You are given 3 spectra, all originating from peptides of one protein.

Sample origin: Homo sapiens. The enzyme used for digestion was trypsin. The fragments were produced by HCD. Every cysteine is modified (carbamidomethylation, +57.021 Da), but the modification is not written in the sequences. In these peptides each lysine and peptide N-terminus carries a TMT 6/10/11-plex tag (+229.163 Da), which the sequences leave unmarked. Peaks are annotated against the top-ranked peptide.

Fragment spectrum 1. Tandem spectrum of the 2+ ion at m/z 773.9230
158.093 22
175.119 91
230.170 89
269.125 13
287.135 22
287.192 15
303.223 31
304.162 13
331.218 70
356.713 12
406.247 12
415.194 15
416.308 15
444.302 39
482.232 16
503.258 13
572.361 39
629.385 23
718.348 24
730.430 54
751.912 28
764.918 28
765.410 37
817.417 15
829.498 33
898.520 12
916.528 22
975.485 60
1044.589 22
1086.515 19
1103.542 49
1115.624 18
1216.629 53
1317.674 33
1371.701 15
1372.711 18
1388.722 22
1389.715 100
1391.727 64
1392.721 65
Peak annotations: 175.119 y1; 304.162 y2; 503.258 y4; 718.348 y6; 817.417 y7; 975.485 y9; 1103.542 y10; 1216.629 y11; 331.218 b1; 444.302 b2; 572.361 b3; 629.385 b4; 730.430 b5; 829.498 b6; 916.528 b7; 1044.589 b8; 1115.624 b9; 158.093 y1-NH3; 287.135 y2-NH3; 415.194 y3-NH3; 1086.515 y10-NH3; 898.520 b7-H2O; 303.223 a1; 416.308 a2; 764.918 p-H2O²⁺; 765.410 p-NH3²⁺; 230.170 cleaved tag
Top hit: TLQGTVSQAQER
Probability: 99%
Competing matches: none in contention

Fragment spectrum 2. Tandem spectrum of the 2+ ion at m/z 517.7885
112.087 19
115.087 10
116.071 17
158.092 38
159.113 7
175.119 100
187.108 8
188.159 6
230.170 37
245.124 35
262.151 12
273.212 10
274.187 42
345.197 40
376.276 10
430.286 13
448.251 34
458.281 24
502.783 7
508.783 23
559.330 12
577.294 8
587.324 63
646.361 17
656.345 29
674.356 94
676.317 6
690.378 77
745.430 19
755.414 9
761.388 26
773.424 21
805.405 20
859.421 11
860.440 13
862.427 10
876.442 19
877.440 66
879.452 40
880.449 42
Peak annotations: 175.119 y1; 262.151 y2; 448.251 y4; 577.294 y5; 690.378 y6; 345.197 b1; 458.281 b2; 587.324 b3; 674.356 b4; 773.424 b5; 158.092 y1-NH3; 245.124 y2-NH3; 656.345 b4-H2O; 755.414 b5-H2O; 430.286 a2; 559.330 a3; 646.361 a4; 745.430 a5; 508.783 p-H2O²⁺; 159.113 internal SV-CO; 187.108 internal SV; 112.087 imm R-NH3; 230.170 cleaved tag
Top hit: DLESVSR
Probability: 99%
Competing matches: none in contention

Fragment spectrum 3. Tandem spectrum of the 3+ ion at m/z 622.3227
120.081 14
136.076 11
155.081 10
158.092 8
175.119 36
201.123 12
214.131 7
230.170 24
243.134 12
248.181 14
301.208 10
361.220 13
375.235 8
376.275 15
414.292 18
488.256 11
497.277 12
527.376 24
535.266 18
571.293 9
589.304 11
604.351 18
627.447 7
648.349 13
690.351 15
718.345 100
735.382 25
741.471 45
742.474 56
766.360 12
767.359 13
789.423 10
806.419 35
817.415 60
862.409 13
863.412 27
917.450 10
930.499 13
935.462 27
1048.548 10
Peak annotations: 175.119 y1; 375.235 y3; 535.266 y4; 648.349 y5; 735.382 y6; 806.419 y7; 935.462 y8; 1048.548 y9; 488.256 b2; 589.304 b3; 718.345 b4; 817.415 b5; 930.499 b6; 158.092 y1-NH3; 917.450 y8-H2O; 571.293 b3-H2O; 690.351 a4; 789.423 a5; 201.123 internal SL; 243.134 internal LE; 230.170 cleaved tag
Top hit: EETEVLEASLCSLR
Probability: 99%
Competing matches: none in contention

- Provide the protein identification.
  Rab GTPase-binding effector protein 2 (RABEP2, Q9H5N1).

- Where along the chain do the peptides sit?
  DLESVSR (305-311), TLQGTVSQAQER (347-358), EETEVLEASLCSLR (472-485).

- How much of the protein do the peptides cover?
  33 of 569 residues, which is 6%.